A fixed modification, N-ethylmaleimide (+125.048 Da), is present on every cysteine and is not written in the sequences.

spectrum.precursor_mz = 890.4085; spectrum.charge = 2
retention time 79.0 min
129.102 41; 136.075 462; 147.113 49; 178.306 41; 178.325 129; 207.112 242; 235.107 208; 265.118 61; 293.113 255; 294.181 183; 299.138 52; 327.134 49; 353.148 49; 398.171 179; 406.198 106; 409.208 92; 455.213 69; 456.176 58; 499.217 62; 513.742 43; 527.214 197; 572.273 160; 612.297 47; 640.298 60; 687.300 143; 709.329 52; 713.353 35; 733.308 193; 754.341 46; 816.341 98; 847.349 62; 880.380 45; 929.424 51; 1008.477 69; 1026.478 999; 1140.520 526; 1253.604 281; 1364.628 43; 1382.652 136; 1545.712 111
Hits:
1) AYYELNPLEDYN[+0.9840]FK	very high, 99%
Molecular formula: C84H114N16O27
Theoretical neutral mass: 1778.8039 Da
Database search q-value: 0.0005
Observed mass: 1778.802 Da
Order not shown by the fragments: A1-Y2
Ions assigned:
147.113	y1 +K
294.181	y2 +F
409.208	y3 +N[+0.9840]
572.273	y4 +Y
687.300	y5 +D
816.341	y6 +E
929.424	y7 +L
1026.478	y8 +P
513.742	y8(2+)
1140.520	y9 +N
1253.604	y10 +L
1382.652	y11 +E
1545.712	y12 +Y
235.107	b2 +AY
398.171	b3 +Y
527.214	b4 +E
640.298	b5 +L
754.341	b6 +N
129.102	y1-H2O
1364.628	y11-H2O
207.112	a2
499.217	a4
265.118	internal YE-CO
293.113	internal YE
299.138	internal YY-CO
327.134	internal YY
406.198	internal YEL
455.213	internal PLED
456.176	internal YYE
733.308	internal PLEDYN[+0.9840]
136.075	imm(Y)

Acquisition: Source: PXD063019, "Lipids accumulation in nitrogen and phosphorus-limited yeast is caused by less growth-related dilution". Organisms in this study: Yarrowia lipolytica and Rhodotorula toruloides. Sample conditions: strain: IFO0880; material: cells; method: label-free data-dependent acquisition, Orbitrap Fusion Lumos. Peptides were generated by digestion with trypsin. Fragmentation: HCD.